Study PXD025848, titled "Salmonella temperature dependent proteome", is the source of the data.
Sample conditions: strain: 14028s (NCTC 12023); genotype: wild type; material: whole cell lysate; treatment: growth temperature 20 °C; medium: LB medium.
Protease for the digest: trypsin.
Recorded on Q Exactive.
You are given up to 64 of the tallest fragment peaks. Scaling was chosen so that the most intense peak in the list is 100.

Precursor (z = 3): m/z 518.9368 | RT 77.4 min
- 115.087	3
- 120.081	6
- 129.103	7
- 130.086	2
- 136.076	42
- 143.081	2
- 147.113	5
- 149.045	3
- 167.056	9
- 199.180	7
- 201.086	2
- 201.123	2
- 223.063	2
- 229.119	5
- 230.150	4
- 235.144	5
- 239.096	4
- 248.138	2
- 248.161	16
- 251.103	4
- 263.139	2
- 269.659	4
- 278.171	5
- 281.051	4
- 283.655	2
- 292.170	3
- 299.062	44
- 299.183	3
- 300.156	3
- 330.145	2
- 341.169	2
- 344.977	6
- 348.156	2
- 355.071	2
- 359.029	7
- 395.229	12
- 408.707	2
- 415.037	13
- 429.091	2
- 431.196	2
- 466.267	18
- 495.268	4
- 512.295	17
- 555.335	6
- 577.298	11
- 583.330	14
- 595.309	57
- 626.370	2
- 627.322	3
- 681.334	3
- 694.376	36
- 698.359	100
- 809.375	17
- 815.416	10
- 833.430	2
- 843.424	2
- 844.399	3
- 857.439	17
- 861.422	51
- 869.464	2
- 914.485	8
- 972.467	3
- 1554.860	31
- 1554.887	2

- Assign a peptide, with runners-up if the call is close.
  AARVNADYVEAFTK
How sure: 99%

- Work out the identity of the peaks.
  115.087 a2 | 120.081 immonium F | 129.103 y1-H2O | 130.086 y1-NH3 | 136.076 immonium Y | 143.081 b2 | 147.113 y1 | 201.086 int(EA) | 201.123 int(VE-CO) | 229.119 int(VE) | 230.150 y2-H2O | 235.144 int(YV-CO) | 248.138 b5-NH3²⁺ | 248.161 y2 | 263.139 int(YV) | 283.655 b6-NH3²⁺ | 292.170 b6²⁺ | 299.183 b3 | 300.156 int(VEA) | 330.145 int(EAF-H2O) | 341.169 b7-NH3²⁺ | 348.156 int(EAF) | 395.229 y3 | 466.267 y4 | 495.268 b5-NH3 | 512.295 b5 | 555.335 a6 | 577.298 y5-H2O | 583.330 b6 | 595.309 y5 | 681.334 b7-NH3 | 694.376 y6 | 698.359 b7 | 833.430 a8 | 844.399 b8-NH3 | 857.439 y7 | 861.422 b8 | 972.467 y8

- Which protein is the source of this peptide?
  ATP synthase subunit alpha (atpA, Q7CPE1, Salmonella typhimurium), residues 301 to 314; number of other genes with the same peptide: 3.

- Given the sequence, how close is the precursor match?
  Compared with the calculated m/z (518.9352), the error amounts to +3.1 ppm.